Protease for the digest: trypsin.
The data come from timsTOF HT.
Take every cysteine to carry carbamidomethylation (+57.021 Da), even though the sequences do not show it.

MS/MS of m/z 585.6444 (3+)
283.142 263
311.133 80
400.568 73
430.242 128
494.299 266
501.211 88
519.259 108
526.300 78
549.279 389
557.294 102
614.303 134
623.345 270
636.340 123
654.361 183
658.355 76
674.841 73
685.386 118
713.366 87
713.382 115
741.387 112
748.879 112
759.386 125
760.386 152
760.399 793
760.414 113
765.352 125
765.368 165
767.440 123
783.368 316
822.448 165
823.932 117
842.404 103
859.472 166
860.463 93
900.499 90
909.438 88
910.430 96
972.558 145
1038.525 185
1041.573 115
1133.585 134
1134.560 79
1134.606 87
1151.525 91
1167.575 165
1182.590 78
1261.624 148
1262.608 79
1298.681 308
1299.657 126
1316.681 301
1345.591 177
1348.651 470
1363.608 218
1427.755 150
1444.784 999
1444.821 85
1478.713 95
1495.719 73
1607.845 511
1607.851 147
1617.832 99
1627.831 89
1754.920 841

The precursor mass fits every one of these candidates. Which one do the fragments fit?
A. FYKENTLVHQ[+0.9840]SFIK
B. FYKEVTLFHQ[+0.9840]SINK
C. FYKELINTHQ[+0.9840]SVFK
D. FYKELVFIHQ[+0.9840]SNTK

Candidate A. The number of matched b and y ions is 15 for A, 4 for B, 4 for C and 4 for D.

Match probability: 99%
Matched peaks: {"y4": 494.299, "y5 +Q[+0.9840]": 623.345, "y6 +H": 760.399, "y7 +V": 859.472, "y7^2+": 430.242, "y8 +L": 972.558, "y11 +ENT": 1316.681, "y12 +K": 1444.784, "y13 +Y": 1607.845, "b2 +FY": 311.133, "b6": 783.368, "b10": 1261.624, "b11 +S": 1348.651, "b11^2+": 674.841, "b12 +F": 1495.719, "y11-18": 1298.681, "y11-17": 1299.657, "y12-17": 1427.755, "b6-18": 765.352, "b12-17": 1478.713, "a2": 283.142, "prec": 1754.920, "internal HQ[+0.9840]SF": 501.211}